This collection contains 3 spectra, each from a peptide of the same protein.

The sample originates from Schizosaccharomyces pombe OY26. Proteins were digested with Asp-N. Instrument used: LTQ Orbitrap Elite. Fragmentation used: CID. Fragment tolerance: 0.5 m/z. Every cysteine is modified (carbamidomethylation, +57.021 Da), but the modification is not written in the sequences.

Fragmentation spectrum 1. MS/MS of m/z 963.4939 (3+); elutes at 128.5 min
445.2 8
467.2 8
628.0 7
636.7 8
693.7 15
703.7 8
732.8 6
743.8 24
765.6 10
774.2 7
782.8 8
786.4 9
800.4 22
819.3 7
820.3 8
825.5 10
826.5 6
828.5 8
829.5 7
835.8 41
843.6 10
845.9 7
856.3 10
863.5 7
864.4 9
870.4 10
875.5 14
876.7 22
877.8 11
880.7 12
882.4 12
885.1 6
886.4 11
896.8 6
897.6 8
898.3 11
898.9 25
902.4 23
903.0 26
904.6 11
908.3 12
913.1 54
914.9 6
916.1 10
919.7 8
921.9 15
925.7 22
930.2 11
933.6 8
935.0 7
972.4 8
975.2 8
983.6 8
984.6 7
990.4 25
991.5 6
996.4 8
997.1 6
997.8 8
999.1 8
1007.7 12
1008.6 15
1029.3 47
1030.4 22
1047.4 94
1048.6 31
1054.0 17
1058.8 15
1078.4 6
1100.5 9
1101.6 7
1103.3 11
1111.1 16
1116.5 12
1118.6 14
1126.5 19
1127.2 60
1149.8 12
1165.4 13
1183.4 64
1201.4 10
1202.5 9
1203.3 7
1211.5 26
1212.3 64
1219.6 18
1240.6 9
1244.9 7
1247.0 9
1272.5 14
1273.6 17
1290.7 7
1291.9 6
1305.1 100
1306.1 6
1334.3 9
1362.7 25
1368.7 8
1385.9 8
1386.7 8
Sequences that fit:
* DVSLLKIQGGVFEVLATAGDTHLGGEDF	0.99
Explained peaks: y4 467.2 | b14²⁺ 743.8 | y7 774.2 | b16²⁺ 835.8 | y8 875.5 | b8 897.6 | b18²⁺ 921.9 | y9-H2O 972.4 | y9 990.4 | y9 isotope 991.5 | y20²⁺ 996.4 | b20²⁺ 1007.7 | y10 1047.4 | y11-H2O 1100.5 | y11-H2O isotope 1101.6 | y11 1118.6 | b23²⁺ 1183.4 | y12 1219.6 | b12-NH3 or b25²⁺ 1240.6 | y13 1290.7 | y13 isotope 1291.9 | b26²⁺ 1305.1 | b13-H2O 1368.7 | b13 1386.7

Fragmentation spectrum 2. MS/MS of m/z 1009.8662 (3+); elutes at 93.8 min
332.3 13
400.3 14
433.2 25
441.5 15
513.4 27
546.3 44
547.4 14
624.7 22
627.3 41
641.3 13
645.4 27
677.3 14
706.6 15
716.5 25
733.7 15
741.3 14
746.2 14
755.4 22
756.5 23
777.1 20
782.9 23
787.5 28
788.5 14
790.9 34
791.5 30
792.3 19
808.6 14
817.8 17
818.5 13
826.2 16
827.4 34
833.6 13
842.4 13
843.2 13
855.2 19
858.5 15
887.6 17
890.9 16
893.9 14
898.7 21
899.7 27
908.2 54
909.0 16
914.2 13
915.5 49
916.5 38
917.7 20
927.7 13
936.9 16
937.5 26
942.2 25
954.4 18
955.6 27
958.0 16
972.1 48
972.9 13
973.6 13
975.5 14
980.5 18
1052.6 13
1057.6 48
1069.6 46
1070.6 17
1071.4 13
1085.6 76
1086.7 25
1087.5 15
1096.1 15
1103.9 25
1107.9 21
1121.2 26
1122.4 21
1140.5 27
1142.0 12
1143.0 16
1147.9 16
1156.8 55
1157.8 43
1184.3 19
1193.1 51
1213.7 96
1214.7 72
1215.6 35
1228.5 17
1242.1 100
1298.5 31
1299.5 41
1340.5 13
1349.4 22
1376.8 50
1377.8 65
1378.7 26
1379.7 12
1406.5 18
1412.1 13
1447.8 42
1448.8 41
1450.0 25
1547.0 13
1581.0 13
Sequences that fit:
* DGRALNKSINPDEAVAYGAAVQAAVLTNKA	0.99
Explained peaks: y3 332.3 | b4 400.3 | y4 433.2 | b5 513.4 | y5 546.3 | y5 isotope 547.4 | b6 627.3 | y6 645.4 | y7 716.5 | b7 755.4 | y8 787.5 | y8 isotope 788.5 | b15²⁺ 790.9 | b8 842.4 | b17²⁺ 908.2 | y9 915.5 | b9-H2O or b28³⁺ 937.5 | b9 955.6 | b19²⁺ 972.1 | b10 1069.6 | b10 isotope 1070.6 | y11 1085.6 | y11 isotope 1086.7 | b22²⁺ 1121.2 | b23²⁺ or y12 1156.8 | y13 1213.7 | y13 isotope 1214.7 | b25²⁺ 1242.1 | b26²⁺ 1298.5 | y14 1376.8 | y15 1447.8 | y15 isotope 1448.8 | y16 1547.0

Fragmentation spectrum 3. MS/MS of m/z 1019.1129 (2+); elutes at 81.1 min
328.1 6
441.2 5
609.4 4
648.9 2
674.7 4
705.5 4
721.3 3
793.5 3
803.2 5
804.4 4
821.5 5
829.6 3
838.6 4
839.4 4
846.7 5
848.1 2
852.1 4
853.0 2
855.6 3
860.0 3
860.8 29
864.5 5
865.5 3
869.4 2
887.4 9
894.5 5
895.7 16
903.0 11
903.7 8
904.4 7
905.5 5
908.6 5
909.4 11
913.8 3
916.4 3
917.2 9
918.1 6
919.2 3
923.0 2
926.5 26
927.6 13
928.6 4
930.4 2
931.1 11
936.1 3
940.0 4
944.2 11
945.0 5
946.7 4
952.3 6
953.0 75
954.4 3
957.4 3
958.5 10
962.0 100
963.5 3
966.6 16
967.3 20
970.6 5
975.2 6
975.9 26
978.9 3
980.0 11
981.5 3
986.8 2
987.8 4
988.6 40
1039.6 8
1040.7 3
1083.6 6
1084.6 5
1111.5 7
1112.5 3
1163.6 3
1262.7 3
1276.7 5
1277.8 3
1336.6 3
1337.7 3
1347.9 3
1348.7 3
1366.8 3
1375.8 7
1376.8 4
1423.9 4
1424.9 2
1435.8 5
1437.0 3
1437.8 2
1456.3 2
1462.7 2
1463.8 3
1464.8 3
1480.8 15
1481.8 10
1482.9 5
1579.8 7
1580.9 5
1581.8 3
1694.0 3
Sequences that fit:
* DIVLVGGSTRIPKVQRLVS	0.99
Explained peaks: b3 328.1 | b4 441.2 | y7 829.6 | b16²⁺ 860.8 | y8-NH3 909.4 | b17²⁺ 917.2 | y8 926.5 | y8 isotope 927.6 | y18-H2O²⁺ 953.0 | y18²⁺ 962.0 | b18²⁺ 966.6 | b10-NH3 981.5 | y9 1039.6 | y9 isotope 1040.7 | b11 1111.5 | b11 isotope 1112.5 | b13 1336.6 | b13 isotope 1337.7 | y12-NH3 1366.8 | b14 1435.8 | b14 isotope 1437.0 | y14-NH3 1480.8 | y14-NH3 isotope 1481.8 | y15-NH3 1579.8 | y15-NH3 isotope 1580.9

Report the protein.
Ribosome-associated molecular chaperone sks2 (sks2, Q10284).

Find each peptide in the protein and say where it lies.
DVSLLKIQGGVFEVLATAGDTHLGGEDF (208-235), DIVLVGGSTRIPKVQRLVS (335-353), DGRALNKSINPDEAVAYGAAVQAAVLTNKA (357-386).

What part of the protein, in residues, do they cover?
The protein has 613 residues and they cover 77 of them (13%).